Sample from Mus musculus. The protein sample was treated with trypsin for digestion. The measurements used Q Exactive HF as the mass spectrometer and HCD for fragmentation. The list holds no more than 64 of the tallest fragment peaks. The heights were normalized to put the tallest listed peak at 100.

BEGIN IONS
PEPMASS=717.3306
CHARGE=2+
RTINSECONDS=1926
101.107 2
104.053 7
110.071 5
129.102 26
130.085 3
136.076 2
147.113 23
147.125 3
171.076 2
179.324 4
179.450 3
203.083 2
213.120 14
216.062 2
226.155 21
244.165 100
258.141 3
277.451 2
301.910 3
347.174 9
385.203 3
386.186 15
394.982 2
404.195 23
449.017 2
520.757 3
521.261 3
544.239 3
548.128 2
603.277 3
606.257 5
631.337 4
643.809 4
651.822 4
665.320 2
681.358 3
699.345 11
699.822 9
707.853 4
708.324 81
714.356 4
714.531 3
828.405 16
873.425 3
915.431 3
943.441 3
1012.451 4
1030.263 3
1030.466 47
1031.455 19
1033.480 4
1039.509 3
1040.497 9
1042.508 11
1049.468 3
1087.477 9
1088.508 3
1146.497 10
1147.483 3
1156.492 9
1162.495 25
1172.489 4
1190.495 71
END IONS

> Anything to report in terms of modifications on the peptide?
No, nothing to report.

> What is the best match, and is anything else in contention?
MPRGGSLESDGCPK
Match confidence: very strong
Other possibilities: none in contention

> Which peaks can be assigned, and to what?
  244.17 y2
  708.32 parent-H2O++
  1190.50 b12
  1030.47 b10
  129.10 y1-H2O
  1162.50 a12
  147.11 y1
  404.20 y4
  226.16 y2-H2O
  1031.46 y11-H2O
  828.41 b8
  386.19 y4-H2O
  1087.48 b11
  347.17 y3
  104.05 immonium M
  606.26 y6
  1172.49 b12-H2O
  1012.45 b10-H2O
  130.09 y1-NH3
  544.24 b11++
  681.36 b7-H2O
  915.43 b9
  385.20 b3
  1049.47 y11
  603.28 y12++
  101.11 immonium K

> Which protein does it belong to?
Methyl-CpG-binding protein 2 (Mecp2, Q9Z2D6), residues 416 to 429.

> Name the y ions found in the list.
y1, y2, y3, y4, y6, y11 and y12.